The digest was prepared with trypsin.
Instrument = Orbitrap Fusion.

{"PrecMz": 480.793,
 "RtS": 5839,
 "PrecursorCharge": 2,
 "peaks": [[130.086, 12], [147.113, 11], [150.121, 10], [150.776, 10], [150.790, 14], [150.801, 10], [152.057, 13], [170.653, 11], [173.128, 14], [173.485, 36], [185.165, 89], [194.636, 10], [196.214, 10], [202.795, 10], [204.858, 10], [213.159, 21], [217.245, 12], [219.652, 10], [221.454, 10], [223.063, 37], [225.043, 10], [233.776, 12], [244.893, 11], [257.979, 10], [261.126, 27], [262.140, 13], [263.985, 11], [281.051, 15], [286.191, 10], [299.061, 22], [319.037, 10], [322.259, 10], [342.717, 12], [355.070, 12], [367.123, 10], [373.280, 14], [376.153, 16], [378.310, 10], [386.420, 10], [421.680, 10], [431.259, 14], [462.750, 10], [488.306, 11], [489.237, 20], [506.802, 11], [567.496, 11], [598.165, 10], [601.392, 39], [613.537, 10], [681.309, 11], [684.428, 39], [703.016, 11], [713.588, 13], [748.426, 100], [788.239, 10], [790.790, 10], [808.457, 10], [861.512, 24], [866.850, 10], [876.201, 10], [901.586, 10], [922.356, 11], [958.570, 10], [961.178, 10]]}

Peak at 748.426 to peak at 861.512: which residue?
Peak-to-peak difference 113.086; matches leucine or isoleucine (L/I), residue mass 113.084.

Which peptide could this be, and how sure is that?
VLM(+15.99)LDLLK, high, 99%

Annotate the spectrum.
130.086 -> y1-NH3; 147.113 -> y1; 185.165 -> a2; 213.159 -> b2; 373.280 -> y3; 376.153 -> internal-M(+15.99)LD; 431.259 -> y7^2; 488.306 -> y4; 489.237 -> internal-LM(+15.99)LD; 601.392 -> y5; 684.428 -> y6-CH4SO; 748.426 -> y6; 861.512 -> y7